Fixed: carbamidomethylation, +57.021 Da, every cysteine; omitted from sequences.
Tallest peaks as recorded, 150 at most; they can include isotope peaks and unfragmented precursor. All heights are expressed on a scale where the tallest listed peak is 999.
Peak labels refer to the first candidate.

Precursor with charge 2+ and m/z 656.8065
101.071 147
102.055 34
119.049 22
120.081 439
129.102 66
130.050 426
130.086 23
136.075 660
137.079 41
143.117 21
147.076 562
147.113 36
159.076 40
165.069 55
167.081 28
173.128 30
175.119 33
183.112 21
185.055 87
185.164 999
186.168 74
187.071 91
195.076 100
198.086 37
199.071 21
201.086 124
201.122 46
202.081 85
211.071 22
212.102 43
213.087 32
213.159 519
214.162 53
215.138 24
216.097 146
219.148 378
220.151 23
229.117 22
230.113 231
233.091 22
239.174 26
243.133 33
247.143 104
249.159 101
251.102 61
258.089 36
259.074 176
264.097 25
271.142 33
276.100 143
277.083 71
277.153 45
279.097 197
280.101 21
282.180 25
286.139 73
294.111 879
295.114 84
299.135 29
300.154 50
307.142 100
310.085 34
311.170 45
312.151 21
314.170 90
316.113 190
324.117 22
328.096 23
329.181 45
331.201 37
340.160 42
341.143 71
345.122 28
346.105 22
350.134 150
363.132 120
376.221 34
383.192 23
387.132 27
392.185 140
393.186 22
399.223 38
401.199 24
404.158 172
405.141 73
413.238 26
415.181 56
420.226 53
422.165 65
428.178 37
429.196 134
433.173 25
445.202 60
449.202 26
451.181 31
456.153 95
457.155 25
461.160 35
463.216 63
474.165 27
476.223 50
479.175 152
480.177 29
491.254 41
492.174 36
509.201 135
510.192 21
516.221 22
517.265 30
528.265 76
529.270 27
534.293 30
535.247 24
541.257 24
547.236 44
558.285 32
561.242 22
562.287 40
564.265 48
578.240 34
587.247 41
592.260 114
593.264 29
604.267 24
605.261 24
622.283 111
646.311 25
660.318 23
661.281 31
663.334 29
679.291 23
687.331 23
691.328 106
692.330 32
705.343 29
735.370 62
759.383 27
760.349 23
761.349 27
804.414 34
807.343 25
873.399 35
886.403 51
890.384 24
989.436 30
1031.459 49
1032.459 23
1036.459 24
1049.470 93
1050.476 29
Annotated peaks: y1 +Q 147.076, y2 +M(+15.99) 294.111, y3 +Q 422.165, y4 +S 509.201, y5 +L 622.283, b2 +VL 213.159, b3 +Y 376.221, b5 +DA 562.287, b6 +E 691.328, b7 +L 804.414, y1-NH3 130.050, y2-CH4SO 230.113, y2-H2O 276.100, y2-NH3 277.083, y3-H2O 404.158, y3-NH3 405.141, y4-CH4SO 445.202, y4-NH3 492.174, y5-CH4SO 558.285, y5-NH3 605.261, y6-CH4SO 687.331, y9-CH4SO 1036.459, a2 185.164, a5 534.293, a6 663.334, int DA-CO 159.076, int LS-CO 173.128, int LS-H2O 183.112, int DA 187.071, int SQ-H2O 198.086, int AE 201.086, int LS 201.122, int EL-CO 215.138, int SQ 216.097, int EL 243.133, int LY-CO 249.159, int YD-CO 251.102, int LY 277.153, int YD 279.097, int LSQ-H2O 311.170, int AEL 314.170, int DAE 316.113, int LSQ 329.181, int SQM(+15.99)-H2O 345.122, int YDA 350.134, int SQM(+15.99) 363.132, int AELS 401.199, int DAEL 429.196, int LYDA 463.216, int YDAE 479.175, imm. Q 101.071, imm. E 102.055, imm. Y 136.075, imm. Y M+1 137.079, a2 M+1 186.168, b2 M+1 214.162, int YD M+1 280.101, y2 M+1 295.114, int YDAE M+1 480.177, b6 M+1 692.330
Best hit: VLYDAELSQM(+15.99)Q [0.99]
Mods: oxidation on M10 | Molecular formula: C56H89N13O21S | Error: -2.5 ppm | Share of listed intensity explained: 64% | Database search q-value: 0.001 | Precursor neutral mass: 1311.598 Da | Cleavage: one end was not made by the enzyme | Stretches of unproven order: V1-L2, D4-A5

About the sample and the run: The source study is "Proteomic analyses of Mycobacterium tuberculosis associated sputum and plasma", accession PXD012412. Species in the dataset: Mycobacterium tuberculosis and Homo sapiens. Recorded for this sample: extract: FASP tryptic digest. The protease used was trypsin. The instrument in this experiment was Q Exactive; ions were fragmented by HCD.